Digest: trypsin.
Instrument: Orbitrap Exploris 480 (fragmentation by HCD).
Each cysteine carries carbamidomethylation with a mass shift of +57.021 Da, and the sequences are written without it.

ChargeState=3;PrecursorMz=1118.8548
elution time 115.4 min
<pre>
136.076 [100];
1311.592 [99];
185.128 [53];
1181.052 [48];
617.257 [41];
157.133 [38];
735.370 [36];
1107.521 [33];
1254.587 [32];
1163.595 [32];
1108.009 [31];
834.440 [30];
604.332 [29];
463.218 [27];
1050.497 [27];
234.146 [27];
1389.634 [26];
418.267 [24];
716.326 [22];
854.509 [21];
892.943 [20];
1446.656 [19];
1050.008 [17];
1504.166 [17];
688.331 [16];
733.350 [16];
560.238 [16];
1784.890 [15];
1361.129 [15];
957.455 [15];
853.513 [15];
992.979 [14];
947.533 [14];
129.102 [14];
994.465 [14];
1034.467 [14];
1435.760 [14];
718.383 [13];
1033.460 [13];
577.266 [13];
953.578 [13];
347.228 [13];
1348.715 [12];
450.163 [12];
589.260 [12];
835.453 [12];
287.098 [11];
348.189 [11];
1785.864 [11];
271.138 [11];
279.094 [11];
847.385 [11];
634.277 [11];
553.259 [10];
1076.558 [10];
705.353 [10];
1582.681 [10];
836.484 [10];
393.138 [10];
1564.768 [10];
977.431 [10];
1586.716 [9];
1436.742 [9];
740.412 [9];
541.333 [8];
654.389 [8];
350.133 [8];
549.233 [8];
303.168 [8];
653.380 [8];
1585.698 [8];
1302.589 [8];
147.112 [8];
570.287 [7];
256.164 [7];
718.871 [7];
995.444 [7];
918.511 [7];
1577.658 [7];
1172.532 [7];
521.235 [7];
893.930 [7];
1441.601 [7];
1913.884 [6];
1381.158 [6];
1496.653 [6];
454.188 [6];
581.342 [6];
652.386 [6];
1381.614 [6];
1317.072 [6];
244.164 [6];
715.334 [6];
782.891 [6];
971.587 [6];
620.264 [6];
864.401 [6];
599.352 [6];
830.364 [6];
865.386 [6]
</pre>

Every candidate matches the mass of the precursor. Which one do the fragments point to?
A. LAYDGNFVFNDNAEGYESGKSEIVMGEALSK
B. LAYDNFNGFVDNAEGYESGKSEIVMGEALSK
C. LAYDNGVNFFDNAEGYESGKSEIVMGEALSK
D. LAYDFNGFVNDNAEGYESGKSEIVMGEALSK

C = LAYDNGVNFFDNAEGYESGKSEIVMGEALSK. b and y ions matched: 30 for A, 30 for B, 38 for C and 28 for D.

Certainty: 99%
Matched peaks: 147.112 = y1, 234.146 = y2, 347.228 = y3, 418.267 = y4, 604.332 = y6, 735.370 = y7, 834.440 = y8, 947.533 = y9, 1076.558 = y10, 1163.595 = y11, 1348.715 = y13, 1435.760 = y14, 718.383 = y14^2, 1564.768 = y15, 782.891 = y15^2, 1784.890 = y17, 892.943 = y17^2, 1913.884 = y18, 957.455 = y18^2, 992.979 = y19^2, 1050.008 = y20^2, 1107.521 = y21^2, 1181.052 = y22^2, 1254.587 = y23^2, 1311.592 = y24^2, 1361.129 = y25^2, 1389.634 = y26^2, 1446.656 = y27^2, 1504.166 = y28^2, 1585.698 = y29^2, 185.128 = b2, 348.189 = b3, 463.218 = b4, 577.266 = b5, 634.277 = b6, 733.350 = b7, 847.385 = b8, 994.465 = b9, 129.102 = y1-18, 1172.532 = y22-17^2, 1302.589 = y24-18^2, 1381.158 = y26-17^2, 560.238 = b5-17, 617.257 = b6-17, 715.334 = b7-18, 716.326 = b7-17, 830.364 = b8-17, 977.431 = b9-17, 157.133 = a2, 705.353 = a7, 271.138 = int NGV, 279.094 = int YD, 287.098 = int DNG, 350.133 = int AYD, 393.138 = int YDN, 450.163 = int YDNG, 136.076 = Imm-Y